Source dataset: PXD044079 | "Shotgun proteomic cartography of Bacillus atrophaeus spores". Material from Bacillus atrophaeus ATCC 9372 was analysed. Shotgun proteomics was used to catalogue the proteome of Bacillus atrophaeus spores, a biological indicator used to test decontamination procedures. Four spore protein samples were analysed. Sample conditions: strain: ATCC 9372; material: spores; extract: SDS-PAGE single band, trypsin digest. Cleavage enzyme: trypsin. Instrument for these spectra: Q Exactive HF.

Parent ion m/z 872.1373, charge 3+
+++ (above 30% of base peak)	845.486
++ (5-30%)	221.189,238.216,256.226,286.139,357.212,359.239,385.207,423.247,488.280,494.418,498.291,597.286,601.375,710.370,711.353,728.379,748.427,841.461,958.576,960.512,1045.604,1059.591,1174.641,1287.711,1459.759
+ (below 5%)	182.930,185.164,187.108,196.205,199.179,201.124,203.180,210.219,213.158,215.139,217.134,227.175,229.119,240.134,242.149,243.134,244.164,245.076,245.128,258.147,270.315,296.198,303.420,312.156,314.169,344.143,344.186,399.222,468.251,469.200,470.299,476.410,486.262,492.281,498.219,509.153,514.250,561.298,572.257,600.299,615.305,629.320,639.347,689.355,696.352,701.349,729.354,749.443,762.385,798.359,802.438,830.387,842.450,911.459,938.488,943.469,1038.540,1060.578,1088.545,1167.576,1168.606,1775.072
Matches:
- ADVVITEIGGTVGDIESLPFLEAIR 99%
Elemental formula: C117H192N28O39; Monoisotopic mass: 2613.3901 Da; Error: -0.0 ppm; Intensity explained: 56%; Bonds covered: 15 of 24; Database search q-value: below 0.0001; Protein's organism: Bacillus atrophaeus; Observed mass: 2613.390 Da; Order not fixed by the main ion series: A1-V3, T6-E7, G9-V12, G13-D14, A23-R25
Identified fragments: 359.239 [y3]; 488.280 [y4]; 601.375 [y5]; 748.427 [y6]; 845.486 [y7]; 423.247 [y7(2+)]; 958.576 [y8]; 1045.604 [y9]; 1174.641 [y10]; 1287.711 [y11]; 1459.759 [y13]; 286.139 [b3]; 385.207 [b4]; 498.291 [b5]; 728.379 [b7]; 841.461 [b8]; 710.370 [b7-18]; 1038.540 [b11-18]; 258.147 [a3]; 357.212 [a4]; 470.299 [a5]; 185.164 [internal VI-28]; 201.124 [internal TV]; 213.158 [internal VI]; 215.139 [internal IT]; 217.134 [internal PF-28]; 229.119 [internal DI]; 243.134 [internal EI]; 245.128 [internal PF]; 314.169 [internal DVV]